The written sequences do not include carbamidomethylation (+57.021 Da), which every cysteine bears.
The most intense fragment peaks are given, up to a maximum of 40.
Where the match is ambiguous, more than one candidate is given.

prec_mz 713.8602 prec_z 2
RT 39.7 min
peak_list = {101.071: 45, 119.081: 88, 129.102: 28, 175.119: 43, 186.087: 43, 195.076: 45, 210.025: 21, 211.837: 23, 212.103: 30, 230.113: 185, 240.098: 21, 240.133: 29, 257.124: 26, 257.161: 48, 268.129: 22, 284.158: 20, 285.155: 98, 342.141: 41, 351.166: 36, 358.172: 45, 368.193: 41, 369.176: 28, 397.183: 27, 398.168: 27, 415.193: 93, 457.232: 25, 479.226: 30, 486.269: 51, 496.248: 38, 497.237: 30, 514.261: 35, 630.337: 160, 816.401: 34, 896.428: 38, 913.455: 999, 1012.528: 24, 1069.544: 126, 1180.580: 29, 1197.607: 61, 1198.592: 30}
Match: TQQGVPGQ[Deamidated]PMNLR [0.95]
Calculated monoisotopic mass: 1425.7034 Da; Error: +1.7 ppm; Share of listed intensity explained: 81%; Backbone bonds with an ion: 7 of 12; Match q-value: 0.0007; Order taken from the database: T1-Q2, G7-Q8, P9-L12
Interpreted peaks: 175.119 is y1 | 630.337 is y5 | 816.401 is y7 | 913.455 is y8 | 457.232 is y8^2+ | 1012.528 is y9 | 1069.544 is y10 | 1197.607 is y11 | 230.113 is b2 | 358.172 is b3 | 415.193 is b4 | 514.261 is b5 | 896.428 is y8-NH3 | 1180.580 is y11-NH3 | 212.103 is b2-H2O | 397.183 is b4-H2O | 398.168 is b4-NH3 | 496.248 is b5-H2O | 497.237 is b5-NH3 | 486.269 is a5 | 186.087 is int. QG | 257.124 is int. QQ | 285.155 is int. QGV | 101.071 is immonium Q

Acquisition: The study covers Mus musculus and Rattus norvegicus. Protein cleavage by trypsin.